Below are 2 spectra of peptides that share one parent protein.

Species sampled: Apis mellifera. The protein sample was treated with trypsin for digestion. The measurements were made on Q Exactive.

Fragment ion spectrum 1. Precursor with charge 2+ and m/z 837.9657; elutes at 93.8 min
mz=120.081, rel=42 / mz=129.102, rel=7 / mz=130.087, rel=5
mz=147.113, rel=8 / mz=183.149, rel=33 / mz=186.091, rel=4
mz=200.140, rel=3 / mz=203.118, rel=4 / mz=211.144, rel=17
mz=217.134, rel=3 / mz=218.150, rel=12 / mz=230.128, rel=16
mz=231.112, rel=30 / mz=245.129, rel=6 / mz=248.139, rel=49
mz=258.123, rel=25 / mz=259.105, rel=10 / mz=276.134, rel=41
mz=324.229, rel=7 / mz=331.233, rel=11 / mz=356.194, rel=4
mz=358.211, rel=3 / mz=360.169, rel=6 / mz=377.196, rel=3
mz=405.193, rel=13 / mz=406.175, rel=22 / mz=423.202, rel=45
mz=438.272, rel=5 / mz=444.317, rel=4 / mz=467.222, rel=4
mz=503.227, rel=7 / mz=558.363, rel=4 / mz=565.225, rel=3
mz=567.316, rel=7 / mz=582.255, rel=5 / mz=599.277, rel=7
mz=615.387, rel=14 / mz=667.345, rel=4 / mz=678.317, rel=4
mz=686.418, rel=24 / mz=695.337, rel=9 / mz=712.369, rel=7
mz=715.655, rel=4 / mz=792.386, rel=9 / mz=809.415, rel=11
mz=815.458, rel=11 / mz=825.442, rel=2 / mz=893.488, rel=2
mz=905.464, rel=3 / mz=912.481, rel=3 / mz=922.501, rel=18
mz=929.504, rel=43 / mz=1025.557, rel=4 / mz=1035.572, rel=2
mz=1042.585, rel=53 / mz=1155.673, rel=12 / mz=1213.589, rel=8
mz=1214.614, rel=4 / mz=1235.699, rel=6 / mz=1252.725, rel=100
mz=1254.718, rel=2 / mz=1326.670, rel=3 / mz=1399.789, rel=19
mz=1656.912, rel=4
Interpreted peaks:
- imm F, 120.081
- y1-H2O, 129.102
- y1-NH3, 130.087
- y1, 147.113
- int(PI-CO), 183.149
- y2-H2O, 200.140
- int(PI), 211.144
- int(FP-CO), 217.134
- y2, 218.150
- int(FP), 245.129
- a2, 248.139
- b2-H2O, 258.123
- b2-NH3, 259.105
- b2, 276.134
- int(PIL), 324.229
- y3, 331.233
- int(AGNI), 356.194
- int(FPI), 358.211
- b3-H2O, 405.193
- b3-NH3, 406.175
- b3, 423.202
- int(PILN), 438.272
- y4, 444.317
- b4-NH3, 503.227
- y5, 558.363
- int(PILNE), 567.316
- y6, 615.387
- y7, 686.418
- y8, 815.458
- y9-NH3, 912.481
- y9, 929.504
- y10-NH3, 1025.557
- y10, 1042.585
- y11, 1155.673
- b11-H2O, 1213.589
- y12-NH3, 1235.699
- y12, 1252.725
- b12-H2O, 1326.670
- y13, 1399.789
Rank 1: QFFPILNEAGNILAK
Estimated confidence: 99%

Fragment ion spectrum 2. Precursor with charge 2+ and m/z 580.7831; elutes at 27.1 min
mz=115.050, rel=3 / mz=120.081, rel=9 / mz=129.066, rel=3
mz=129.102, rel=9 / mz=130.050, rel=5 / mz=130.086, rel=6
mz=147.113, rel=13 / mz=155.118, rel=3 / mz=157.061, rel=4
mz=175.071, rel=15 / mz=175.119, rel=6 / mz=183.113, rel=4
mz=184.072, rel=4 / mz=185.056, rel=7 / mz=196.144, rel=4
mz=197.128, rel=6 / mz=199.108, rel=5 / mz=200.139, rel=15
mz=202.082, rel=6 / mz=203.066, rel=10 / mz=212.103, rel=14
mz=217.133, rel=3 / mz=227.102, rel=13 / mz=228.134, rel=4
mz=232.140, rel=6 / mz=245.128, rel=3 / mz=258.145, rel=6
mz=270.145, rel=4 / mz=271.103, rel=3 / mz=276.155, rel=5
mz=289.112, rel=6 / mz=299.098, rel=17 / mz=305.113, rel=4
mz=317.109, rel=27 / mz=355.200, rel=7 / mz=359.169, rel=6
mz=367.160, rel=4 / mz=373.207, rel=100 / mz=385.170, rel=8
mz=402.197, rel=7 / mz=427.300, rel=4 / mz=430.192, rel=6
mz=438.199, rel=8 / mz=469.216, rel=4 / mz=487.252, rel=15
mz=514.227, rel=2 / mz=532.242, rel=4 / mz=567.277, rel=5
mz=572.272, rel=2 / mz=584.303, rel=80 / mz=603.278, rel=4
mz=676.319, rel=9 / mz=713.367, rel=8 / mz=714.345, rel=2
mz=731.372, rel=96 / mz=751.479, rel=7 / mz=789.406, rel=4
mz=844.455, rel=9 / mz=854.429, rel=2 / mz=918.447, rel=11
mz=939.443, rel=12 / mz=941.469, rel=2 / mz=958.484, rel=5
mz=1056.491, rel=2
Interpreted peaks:
- imm F, 120.081
- y1-H2O, 129.102
- y1-NH3, 130.086
- y1, 147.113
- a2, 175.071
- int(SN-H2O), 184.072
- b2-H2O, 185.056
- int(PE-CO), 199.108
- int(NI-CO), 200.139
- int(SN), 202.082
- b2, 203.066
- int(PN), 212.103
- int(FP-CO), 217.133
- int(PE), 227.102
- int(NI), 228.134
- int(FP), 245.128
- y2-H2O, 258.145
- y2, 276.155
- a3, 289.112
- b3-H2O, 299.098
- b3, 317.109
- y3-H2O, 355.200
- int(FPN), 359.169
- y3, 373.207
- a4, 402.197
- b4, 430.192
- int(PNPE), 438.199
- y4, 487.252
- y5-NH3, 567.277
- p-NH3++, 572.272
- y5, 584.303
- y6-H2O, 713.367
- y6-NH3, 714.345
- y6, 731.372
- y7, 844.455
- y8-NH3, 941.469
Rank 1: DSNIFPNPEK
Estimated confidence: 99%

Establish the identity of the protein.
Cytochrome P450 6k1 (552418, A0A7M7R984).

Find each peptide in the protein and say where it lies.
QFFPILNEAGNILAK (151-165), DSNIFPNPEK (419-428).

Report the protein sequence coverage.
The peptides cover 25 of the 512 residues, i.e. 5%.